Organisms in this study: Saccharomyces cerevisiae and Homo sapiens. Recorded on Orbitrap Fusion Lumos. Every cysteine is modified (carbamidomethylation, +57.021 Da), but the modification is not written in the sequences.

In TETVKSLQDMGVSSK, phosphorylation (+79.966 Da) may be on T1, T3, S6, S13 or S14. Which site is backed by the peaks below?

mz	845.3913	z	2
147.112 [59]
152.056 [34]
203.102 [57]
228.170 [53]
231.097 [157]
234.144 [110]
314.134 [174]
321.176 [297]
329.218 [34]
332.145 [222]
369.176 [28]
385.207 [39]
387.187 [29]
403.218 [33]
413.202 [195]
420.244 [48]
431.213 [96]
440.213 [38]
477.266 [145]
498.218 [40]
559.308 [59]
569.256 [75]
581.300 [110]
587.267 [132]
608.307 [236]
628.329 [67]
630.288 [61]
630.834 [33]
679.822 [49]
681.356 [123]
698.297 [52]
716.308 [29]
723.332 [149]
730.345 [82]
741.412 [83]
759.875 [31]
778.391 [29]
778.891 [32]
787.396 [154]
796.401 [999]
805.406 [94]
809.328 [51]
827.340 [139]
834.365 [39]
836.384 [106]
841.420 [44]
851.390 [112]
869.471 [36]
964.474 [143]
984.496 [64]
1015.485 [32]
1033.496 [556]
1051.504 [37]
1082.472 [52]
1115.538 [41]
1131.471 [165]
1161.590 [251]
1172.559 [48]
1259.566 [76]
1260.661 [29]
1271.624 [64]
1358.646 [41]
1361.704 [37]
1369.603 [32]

The modified residue is S6: TETVKS(+79.97)LQDMGVSSK. With the modification on S6 there is a fit to b3 at 332.145, b4 at 431.213 and y10 at 1131.471; with it on T3 there is not. Looking at b2 at 231.097, b3 at 332.145 and y10 at 1131.471, the match is with S6, not with T1. The modification must be on S6, not on S13, to fit y3 at 321.176, y5 at 477.266 and y6 at 608.307.

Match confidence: 99%
Peak annotations: 147.11 y1, 203.10 a2, 228.17 int VK, 231.10 b2, 234.14 y2, 314.13 b3-H2O, 321.18 y3, 329.22 int TVK, 332.15 b3, 403.22 y4-NH3, 413.20 b4-H2O, 420.24 y4, 431.21 b4, 477.27 y5, 559.31 b5, 581.30 y11-H3PO4^2+, 608.31 y6, 628.33 b6-H3PO4, 630.29 y11^2+, 630.83 y12-H3PO4^2+, 679.82 y12^2+, 681.36 y13-H3PO4^2+, 723.33 y7, 730.35 y13^2+, 741.41 b7-H3PO4, 796.40 parent-H3PO4^2+, 834.37 y8-NH3, 836.38 parent-H2O^2+, 851.39 y8, 869.47 b8-H3PO4, 964.47 y9, 984.50 b9-H3PO4, 1033.50 y10-H3PO4, 1082.47 b9, 1115.54 b10-H3PO4, 1131.47 y10, 1161.59 y11-H3PO4, 1172.56 b11-H3PO4, 1259.57 y11, 1260.66 y12-H3PO4, 1271.62 b12-H3PO4, 1358.65 y12, 1361.70 y13-H3PO4, 1369.60 b12